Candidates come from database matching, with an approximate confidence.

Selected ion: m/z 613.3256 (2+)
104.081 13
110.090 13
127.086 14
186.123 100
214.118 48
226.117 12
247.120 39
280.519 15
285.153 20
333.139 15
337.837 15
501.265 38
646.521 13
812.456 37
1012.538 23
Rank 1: NVAEPLTPEQK
Chance of being right: 0.90
Other candidates: none found
Mods: none
Chemical formula: C53H88N14O19
Theoretical neutral mass: 1224.6350 Da
Error: +1.3 ppm
Explained intensity: 64%
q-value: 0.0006
Protein: glycine--tRNA ligase (LOC112283856, A0A2K1KE97)
Observed mass: 1224.637 Da
Order taken from the database: N1-V2, P5-T7, P8-K11
Interpreted peaks: y4 501.265, y7 +PLT 812.456, y9 +AE 1012.538, b2 +NV 214.118, b3 +A 285.153, a2 186.123

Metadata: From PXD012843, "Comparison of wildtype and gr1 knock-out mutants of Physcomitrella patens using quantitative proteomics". Species of origin: Physcomitrium patens. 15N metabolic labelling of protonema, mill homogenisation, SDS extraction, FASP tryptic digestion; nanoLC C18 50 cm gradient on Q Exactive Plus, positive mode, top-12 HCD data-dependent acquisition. Sample details: material: protonema; treatment: low light; mixed genotypes: wild type background (plastid roGFP2 sensor line) and gr1 knockout. Digestion enzyme: trypsin. MS2 fragmentation method: HCD.